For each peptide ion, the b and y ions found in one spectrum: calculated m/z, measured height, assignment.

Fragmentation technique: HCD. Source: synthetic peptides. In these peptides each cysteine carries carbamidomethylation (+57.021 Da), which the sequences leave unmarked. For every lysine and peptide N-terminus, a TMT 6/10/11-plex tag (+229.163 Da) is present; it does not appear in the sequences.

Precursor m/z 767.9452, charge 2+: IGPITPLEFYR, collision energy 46
[175.119, 999] "y1"
[338.182, 180] "y2"
[343.254, 749] "b1"
[400.276, 759] "b2"
[485.251, 500] "y3"
[497.328, 120] "b3"
[610.413, 549] "b4"
[614.293, 90] "y4"
[711.460, 609] "b5"
[727.377, 40] "y5"
[824.430, 350] "y6"
[921.597, 60] "b7"
[925.478, 80] "y7"
[1038.562, 30] "y8"
[1050.640, 60] "b8"
[1135.615, 80] "y9"
[1192.636, 190] "y10"

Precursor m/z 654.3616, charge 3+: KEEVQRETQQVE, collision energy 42
[148.060, 999] "y1"
[247.129, 380] "y2"
[294.218, 230] "b1^2+"
[358.739, 460] "b2^2+"
[375.187, 20] "y3"
[423.260, 779] "b3^2+"
[472.794, 420] "b4^2+"
[536.824, 470] "b5^2+"
[587.428, 80] "b1"
[614.874, 70] "b6^2+"
[679.396, 80] "b7^2+"
[729.919, 190] "b8^2+"
[793.949, 310] "b9^2+"
[845.513, 70] "b3"
[857.978, 170] "b10^2+"
[889.437, 30] "y7"
[944.582, 50] "b4"
[1017.496, 40] "y8"
[1072.640, 40] "b5"
[1116.564, 70] "y9"
[1245.607, 50] "y10"
[1374.650, 20] "y11"

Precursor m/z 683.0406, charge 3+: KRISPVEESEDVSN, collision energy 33
[133.061, 160] "y1"
[220.093, 220] "y2"
[570.387, 30] "b6^2+"
[634.908, 60] "b7^2+"
[699.429, 80] "b8^2+"
[742.945, 50] "b9^2+"
[807.467, 100] "b10^2+"
[864.980, 999] "b11^2+"
[914.514, 140] "b12^2+"
[958.030, 60] "b13^2+"

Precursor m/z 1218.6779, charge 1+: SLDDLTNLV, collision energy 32
[231.170, 40] "y2"
[317.202, 220] "b1"
[430.286, 130] "b2"
[545.313, 430] "b3"
[660.340, 999] "b4"
[773.424, 280] "b5"
[874.472, 140] "b6"
[988.515, 210] "b7"
[1101.599, 30] "b8"

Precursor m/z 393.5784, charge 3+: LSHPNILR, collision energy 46
[175.119, 999] "y1"
[288.203, 216] "y2"
[343.254, 916] "b1"
[401.287, 150] "y3"
[430.286, 549] "b2"
[515.330, 316] "y4"
[567.345, 50] "b3"
[612.383, 100] "y5"

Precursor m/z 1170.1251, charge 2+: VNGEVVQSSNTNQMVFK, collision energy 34
[329.239, 410] "b1"
[376.276, 759] "y1"
[443.282, 270] "b2"
[500.303, 120] "b3"
[523.344, 999] "y2"
[622.413, 400] "y3"
[629.346, 979] "b4"
[728.414, 889] "b5"
[753.453, 290] "y4"
[827.482, 679] "b6"
[881.512, 90] "y5"
[955.541, 380] "b7"
[995.555, 150] "y6"
[1042.573, 190] "b8"
[1096.602, 150] "y7"
[1129.605, 150] "b9"
[1210.645, 140] "y8"
[1243.648, 120] "b10"
[1297.677, 120] "y9"
[1344.696, 90] "b11"
[1384.709, 270] "y10"
[1458.739, 100] "b12"
[1512.768, 210] "y11"
[1611.836, 120] "y12"

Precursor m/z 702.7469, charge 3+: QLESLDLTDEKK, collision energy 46
[358.229, 999] "b1"
[367.270, 60] "y2^2+"
[376.276, 410] "y1"
[431.792, 160] "y3^2+"
[471.313, 340] "b2"
[489.305, 30] "y4^2+"
[539.829, 20] "y5^2+"
[596.371, 70] "y6^2+"
[600.355, 440] "b3"
[687.387, 310] "b4"
[710.427, 10] "y8^2+"
[733.534, 70] "y2"
[800.472, 70] "b5"
[818.464, 20] "y10^2+"
[862.576, 90] "y3"
[915.498, 420] "b6"
[977.603, 40] "y4"
[1028.583, 50] "b7"
[1078.651, 50] "y5"
[1129.630, 20] "b8"
[1244.657, 50] "b9"
[1306.762, 20] "y7"
[1373.700, 20] "b10"

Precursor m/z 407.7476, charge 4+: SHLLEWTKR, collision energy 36
[175.119, 320] "y1"
[227.634, 190] "b2^2+"
[266.692, 20] "y2^2+"
[284.176, 60] "b3^2+"
[317.202, 350] "b1"
[340.718, 20] "b4^2+"
[405.240, 20] "b5^2+"
[410.256, 300] "y4^2+"
[454.261, 999] "b2"
[474.777, 509] "y5^2+"
[531.319, 739] "y6^2+"
[567.345, 150] "b3"
[587.861, 160] "y7^2+"
[656.390, 10] "y8^2+"
[680.429, 10] "b4"
[809.472, 20] "b5"
[819.504, 20] "y4"
[948.546, 20] "y5"

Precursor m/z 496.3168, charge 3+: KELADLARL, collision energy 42
[132.102, 30] "y1"
[288.203, 20] "y2"
[294.218, 40] "b1^2+"
[358.739, 160] "b2^2+"
[359.240, 280] "y3"
[415.281, 90] "b3^2+"
[450.800, 50] "b4^2+"
[472.324, 310] "y4"
[508.313, 999] "b5^2+"
[564.855, 150] "b6^2+"
[587.351, 40] "y5"
[600.374, 100] "b7^2+"
[658.388, 90] "y6"
[716.471, 10] "b2"
[771.472, 60] "y7"
[900.515, 30] "y8"
[1015.619, 10] "b5"

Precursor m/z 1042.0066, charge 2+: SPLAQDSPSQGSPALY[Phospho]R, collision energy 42
[175.119, 440] "y1"
[317.202, 999] "b1"
[414.255, 70] "b2"
[418.149, 120] "y2"
[527.339, 480] "b3"
[531.233, 70] "y3"
[598.376, 300] "b4"
[602.270, 40] "y4"
[699.323, 350] "y5"
[726.435, 110] "b5"
[786.355, 80] "y6"
[841.462, 330] "b6"
[843.376, 140] "y7"
[928.494, 130] "b7"
[1058.467, 100] "y9"
[1112.578, 20] "b9"
[1155.519, 120] "y10"
[1242.551, 160] "y11"
[1297.659, 20] "b11"
[1357.578, 30] "y12"
[1384.691, 10] "b12"
[1556.674, 20] "y14"
[1669.758, 20] "y15"
[1766.811, 20] "y16"

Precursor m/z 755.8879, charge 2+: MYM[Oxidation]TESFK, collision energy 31
[361.211, 999] "b1"
[376.276, 519] "y1"
[523.344, 310] "y2"
[524.274, 679] "b2"
[610.376, 769] "y3"
[671.309, 240] "b3"
[739.419, 799] "y4"
[772.357, 120] "b4"
[840.466, 709] "y5"
[901.400, 250] "b5"
[987.502, 250] "y6"
[988.432, 180] "b6"
[1135.500, 170] "b7"
[1150.565, 490] "y7"

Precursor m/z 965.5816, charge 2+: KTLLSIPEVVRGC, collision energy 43
[179.048, 551] "y1"
[236.070, 218] "y2"
[392.171, 229] "y3"
[491.239, 104] "y4"
[557.884, 406] "b6^2+"
[587.428, 999] "b1"
[590.308, 541] "y5"
[670.931, 250] "b8^2+"
[688.476, 375] "b2"
[801.560, 479] "b3"
[816.403, 635] "y7"
[914.644, 489] "b4"
[1001.676, 635] "b5"
[1016.519, 114] "y9"
[1114.760, 156] "b6"
[1129.603, 146] "y10"
[1242.688, 167] "y11"
[1343.735, 198] "y12"

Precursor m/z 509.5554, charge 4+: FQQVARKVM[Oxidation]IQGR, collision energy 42
[175.119, 591] "y1"
[232.140, 163] "y2"
[360.199, 265] "y3"
[377.239, 693] "b1"
[439.612, 61] "b7^3+"
[472.634, 102] "b8^3+"
[473.283, 265] "y4"
[480.285, 224] "b6^2+"
[505.297, 979] "b2"
[521.646, 61] "b9^3+"
[538.826, 41] "y7^2+"
[553.661, 41] "y12^3+"
[602.027, 41] "b11^3+"
[621.034, 41] "b12^3+"
[633.356, 999] "b3"
[652.395, 61] "y9^2+"
[701.929, 143] "y10^2+"
[732.424, 224] "b4"
[781.966, 61] "b9^2+"
[803.461, 163] "b5"
[829.988, 571] "y12^2+"
[959.562, 82] "b6"
[1076.645, 41] "y7"